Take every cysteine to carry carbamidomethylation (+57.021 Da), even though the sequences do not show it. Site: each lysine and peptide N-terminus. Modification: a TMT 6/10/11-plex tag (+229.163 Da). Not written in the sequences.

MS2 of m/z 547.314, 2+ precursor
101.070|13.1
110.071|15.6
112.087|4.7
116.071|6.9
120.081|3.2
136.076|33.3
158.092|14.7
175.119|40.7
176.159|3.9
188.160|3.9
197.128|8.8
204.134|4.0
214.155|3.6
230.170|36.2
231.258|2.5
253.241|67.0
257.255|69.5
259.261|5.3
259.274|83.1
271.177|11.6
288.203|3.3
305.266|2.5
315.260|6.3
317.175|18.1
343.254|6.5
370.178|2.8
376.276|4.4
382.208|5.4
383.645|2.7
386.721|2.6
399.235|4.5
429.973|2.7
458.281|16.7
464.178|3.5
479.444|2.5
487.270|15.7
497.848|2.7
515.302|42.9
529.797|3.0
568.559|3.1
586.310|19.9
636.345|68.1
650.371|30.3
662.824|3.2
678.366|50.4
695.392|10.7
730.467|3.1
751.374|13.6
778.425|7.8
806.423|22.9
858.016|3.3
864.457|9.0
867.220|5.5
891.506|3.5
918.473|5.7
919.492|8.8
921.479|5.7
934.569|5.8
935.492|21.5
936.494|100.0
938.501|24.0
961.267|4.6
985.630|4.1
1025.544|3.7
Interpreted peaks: 175.12: y1, 288.20: y2, 636.35: y5, 751.37: y6, 343.25: b1, 458.28: b2, 515.30: b3, 678.37: b4, 806.42: b5, 158.09: y1-NH3, 271.18: y2-NH3, 399.24: y3-NH3, 315.26: a1, 650.37: a4, 778.43: a5, 464.18: DGYQ internal, 101.07: immonium Q, 112.09: immonium R-NH3, 136.08: immonium Y, 230.17: intact tag
Peptide candidates:
1. LDGYQLR: confident
Calculated monoisotopic mass: 1092.6130 Da | Intensity explained: 42% | Cleavages seen: 6 of 6 | From protein: Receptor-interacting serine/threonine-protein kinase 1 (MGAL_10B040088, A0A8B6D6Q9) | Protein positions: 695-701 | Species: Mytilus galloprovincialis

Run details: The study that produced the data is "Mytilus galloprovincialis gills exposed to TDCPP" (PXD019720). This one is from Mytilus galloprovincialis. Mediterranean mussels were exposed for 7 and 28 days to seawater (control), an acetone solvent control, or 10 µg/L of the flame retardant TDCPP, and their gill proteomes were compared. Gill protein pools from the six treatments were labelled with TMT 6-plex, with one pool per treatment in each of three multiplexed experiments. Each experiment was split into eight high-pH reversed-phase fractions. Sample details: run type: fraction series; material: gills; mixed conditions: control, solvent control (acetone) and TDCPP 10 µg/L at 7 and 28 days; extract: high pH reversed-phase peptide fraction; fraction: fraction 4. The digesting enzyme was trypsin. Mass spectrometer: LTQ Orbitrap Elite.